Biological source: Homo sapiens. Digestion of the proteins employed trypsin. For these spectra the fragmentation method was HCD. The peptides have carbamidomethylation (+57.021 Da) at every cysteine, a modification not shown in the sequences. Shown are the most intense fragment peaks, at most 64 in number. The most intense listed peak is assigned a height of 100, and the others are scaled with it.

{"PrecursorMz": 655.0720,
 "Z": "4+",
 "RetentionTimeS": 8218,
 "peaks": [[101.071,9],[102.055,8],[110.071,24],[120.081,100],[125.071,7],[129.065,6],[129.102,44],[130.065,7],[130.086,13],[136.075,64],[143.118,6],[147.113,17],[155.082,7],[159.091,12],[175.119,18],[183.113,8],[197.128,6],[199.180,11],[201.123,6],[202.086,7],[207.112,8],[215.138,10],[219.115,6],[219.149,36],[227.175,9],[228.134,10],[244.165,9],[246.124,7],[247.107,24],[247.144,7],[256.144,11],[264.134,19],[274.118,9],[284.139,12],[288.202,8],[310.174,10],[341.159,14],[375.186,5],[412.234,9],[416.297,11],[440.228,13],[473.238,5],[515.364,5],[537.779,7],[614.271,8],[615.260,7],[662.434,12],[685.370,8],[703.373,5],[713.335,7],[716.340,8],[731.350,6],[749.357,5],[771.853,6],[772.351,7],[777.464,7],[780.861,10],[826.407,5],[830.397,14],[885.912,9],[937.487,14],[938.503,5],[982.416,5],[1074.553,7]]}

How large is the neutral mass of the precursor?
The value is 2616.259 Da, the product of (m/z − 1.00728) and 4.

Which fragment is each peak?
175.12 is y1, 288.20 is y2, 416.30 is y3, 515.36 is y4, 662.43 is y5, 777.46 is y6, 937.49 is y7, 1074.55 is y8, 537.78 is y8++, 716.34 is y11++, 780.86 is y12++, 830.40 is y13++, 731.35 is b6, 771.85 is y12-H2O++, 772.35 is y12-NH3++, 885.91 is y14-NH3++, 274.12 is b2-H2O, 614.27 is b5-H2O, 615.26 is b5-NH3, 713.34 is b6-H2O, 101.07 is a1, 264.13 is a2, 219.15 is int FV-CO, 228.13 is int VQ, 247.14 is int FV, 256.14 is int PW-CO, 284.14 is int PW, 341.16 is int PWG, 440.23 is int PWGV, 102.06 is imm. E, 110.07 is imm. H, 120.08 is imm. F, 136.08 is imm. Y, 159.09 is imm. W

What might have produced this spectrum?
QYPWGVVQVENENHCDFVKLR (0.99)

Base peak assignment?
m/z 120.081 is assigned as imm. F, that is, the immonium ion of phenylalanine.

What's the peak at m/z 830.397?
The ion at m/z 830.397 is y13++, corresponding to the last 13 residues (VENENHCDFVKLR), charge 2+.

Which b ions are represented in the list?
b6.